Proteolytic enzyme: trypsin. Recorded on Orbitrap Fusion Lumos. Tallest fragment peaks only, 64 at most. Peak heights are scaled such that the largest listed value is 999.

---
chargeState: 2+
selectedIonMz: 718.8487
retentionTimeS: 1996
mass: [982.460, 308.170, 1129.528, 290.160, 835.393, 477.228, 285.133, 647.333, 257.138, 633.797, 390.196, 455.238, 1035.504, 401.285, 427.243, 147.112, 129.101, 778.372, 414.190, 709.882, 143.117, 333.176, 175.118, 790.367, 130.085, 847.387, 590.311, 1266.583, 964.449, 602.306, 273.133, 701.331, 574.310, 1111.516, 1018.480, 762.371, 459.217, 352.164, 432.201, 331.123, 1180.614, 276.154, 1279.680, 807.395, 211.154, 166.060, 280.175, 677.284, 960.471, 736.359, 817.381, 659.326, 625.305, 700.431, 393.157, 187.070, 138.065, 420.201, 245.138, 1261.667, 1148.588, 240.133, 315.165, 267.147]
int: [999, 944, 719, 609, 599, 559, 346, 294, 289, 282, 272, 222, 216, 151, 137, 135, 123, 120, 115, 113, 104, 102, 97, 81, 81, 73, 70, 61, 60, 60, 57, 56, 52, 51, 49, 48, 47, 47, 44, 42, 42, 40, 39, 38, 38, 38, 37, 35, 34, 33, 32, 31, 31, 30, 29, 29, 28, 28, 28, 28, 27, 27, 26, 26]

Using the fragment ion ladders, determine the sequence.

Precursor at m/z 718.8487 and 2+, hence neutral mass 1435.683 Da.

y ions in order from the C-terminus, measured from water plus a proton (19.018):
y1 147.112: +128.094 = K
y2 276.154: +129.042 = E
y3 333.176: +57.022 = G
y4 390.196: +57.020 = G
y5 477.228: +87.032 = S
y6 590.311: +113.083 = L/I
y7 647.333: +57.022 = G
y8 778.372: +131.039 = M
y9 835.393: +57.021 = G
y10 982.460: +147.067 = F
y11 1129.528: +147.068 = F
y12 1266.583: +137.055 = H
MH+ minus the last y ion: 170.11 = a gap, perhaps A + V, or G + L/I

Reading the b ions from the N-terminus, with a proton (1.007) as the start:
b(n) 308.170: +307.163 = a gap that this step does not resolve
b(n) 455.238: +147.068 = F
b(n) 602.306: +147.068 = F
b(n) 659.326: +57.020 = G
b(n) 790.367: +131.041 = M
b(n) 847.387: +57.020 = G
b(n) 960.471: +113.084 = L/I

Reading, N- to C-terminus: (170.11 Da)HFFGMGLSGGEK (unresolved stretches are given as masses). Leu and Ile weigh the same, so both are written L.

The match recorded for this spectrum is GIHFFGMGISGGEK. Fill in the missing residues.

170.11 = GI (calculated 170.106)
Total: 1435.692 Da calculated, 1435.683 Da from the precursor.

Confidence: confident
Assignments: y_1-H2O+ (129.101), y_1-NH3+ (130.085), a_2+ (143.117), y_1+ (147.112), int(GE) (187.070), int(HF-CO) (257.138), y_2+ (276.154), a_3+ (280.175), int(HF) (285.133), b_3-H2O+ (290.160), b_3+ (308.170), y_3-H2O+ (315.165), int(SGGE) (331.123), y_3+ (333.176), int(FFG) (352.164), y_4+ (390.196), int(FGMG) (393.157), a_4+ (427.243), int(HFF) (432.201), b_4+ (455.238), y_5-H2O+ (459.217), y_5+ (477.228), a_5+ (574.310), y_6+ (590.311), b_5+ (602.306), y_12++ (633.797), y_7+ (647.333), b_6+ (659.326), a_7+ (762.371), y_8+ (778.372), b_7+ (790.367), y_9-H2O+ (817.381), y_9+ (835.393), b_8+ (847.387), b_9+ (960.471), y_10-H2O+ (964.449), y_10+ (982.460), y_11-H2O+ (1111.516), y_11+ (1129.528), y_12+ (1266.583)